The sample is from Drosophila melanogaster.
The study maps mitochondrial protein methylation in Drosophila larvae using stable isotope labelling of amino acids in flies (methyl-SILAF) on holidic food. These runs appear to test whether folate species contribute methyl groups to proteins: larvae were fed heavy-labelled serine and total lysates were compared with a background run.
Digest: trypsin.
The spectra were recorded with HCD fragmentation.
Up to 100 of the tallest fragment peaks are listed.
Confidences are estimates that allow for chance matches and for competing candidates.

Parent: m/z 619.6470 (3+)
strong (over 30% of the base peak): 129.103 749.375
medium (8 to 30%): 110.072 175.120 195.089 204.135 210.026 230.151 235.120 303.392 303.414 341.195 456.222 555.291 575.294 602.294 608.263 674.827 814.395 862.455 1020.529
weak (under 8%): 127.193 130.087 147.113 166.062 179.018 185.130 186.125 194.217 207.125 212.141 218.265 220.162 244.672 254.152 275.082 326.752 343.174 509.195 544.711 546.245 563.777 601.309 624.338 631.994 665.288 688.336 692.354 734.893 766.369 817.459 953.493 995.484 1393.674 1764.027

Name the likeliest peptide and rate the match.
TKPHC[Carbamidomethyl]NVGTIGHVDHGK [secure, 99%]

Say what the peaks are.
- 147.113: y1
- 204.135: y2
- 341.195: y3
- 456.222: y4
- 555.291: y5
- 692.354: y6
- 749.375: y7
- 862.455: y8
- 1020.529: y10
- 1393.674: y13
- 814.395: y15(2+)
- 230.151: b2
- 995.484: b9
- 129.103: y1-18
- 130.087: y1-17
- 186.125: y2-18
- 688.336: y13-18(2+)
- 212.141: b2-18
- 509.195: internal PHC[Carbamidomethyl]N
- 608.263: internal PHC[Carbamidomethyl]NV
- 665.288: internal PHC[Carbamidomethyl]NVG
- 110.072: Imm-H

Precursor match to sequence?
From the calculated m/z, 619.6443, an error of +4.3 ppm follows.

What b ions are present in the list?
b2 and b9.